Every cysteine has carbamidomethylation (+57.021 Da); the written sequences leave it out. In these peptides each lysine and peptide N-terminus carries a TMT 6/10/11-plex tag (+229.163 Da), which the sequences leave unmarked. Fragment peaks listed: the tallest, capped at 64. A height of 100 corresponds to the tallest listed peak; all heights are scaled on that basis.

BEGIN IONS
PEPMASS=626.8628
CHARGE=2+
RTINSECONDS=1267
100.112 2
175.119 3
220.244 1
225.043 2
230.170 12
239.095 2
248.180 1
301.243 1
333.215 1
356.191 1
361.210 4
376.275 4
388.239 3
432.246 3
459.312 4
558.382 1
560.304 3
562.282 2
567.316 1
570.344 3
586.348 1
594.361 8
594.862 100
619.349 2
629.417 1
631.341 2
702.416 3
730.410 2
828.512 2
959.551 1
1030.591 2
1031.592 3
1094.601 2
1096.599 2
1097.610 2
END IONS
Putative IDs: {"MAQAVM(ox)K": "highly likely, 90%"}
Modifications: oxidation on M6
Chemical formula: C48[13C]8H99N11[15N]2O14S2
Mass error: +2.0 ppm
Intensity explained: 76%
Bonds covered: 6 of 6
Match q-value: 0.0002
Observed mass: 1251.711 Da
Ions assigned: y1 at 376.275 | b1 at 361.210 | b2 at 432.246 | b3 at 560.304 | b4 at 631.341 | b5 at 730.410 | y2-CH4SO at 459.312 | y3-CH4SO at 558.382 | y4-CH4SO at 629.417 | y6-CH4SO at 828.512 | a1 at 333.215 | a5 at 702.416 | precursor-CH4SO++ at 594.862 | cleaved tag at 230.170

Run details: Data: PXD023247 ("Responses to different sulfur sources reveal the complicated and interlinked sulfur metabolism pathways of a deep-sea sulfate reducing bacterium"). Organism: Oceanidesulfovibrio marinus. Sample conditions: run type: fraction series; strain: CS1; material: cells. Digest: trypsin. Instrument: Q Exactive Plus; fragmentation: HCD.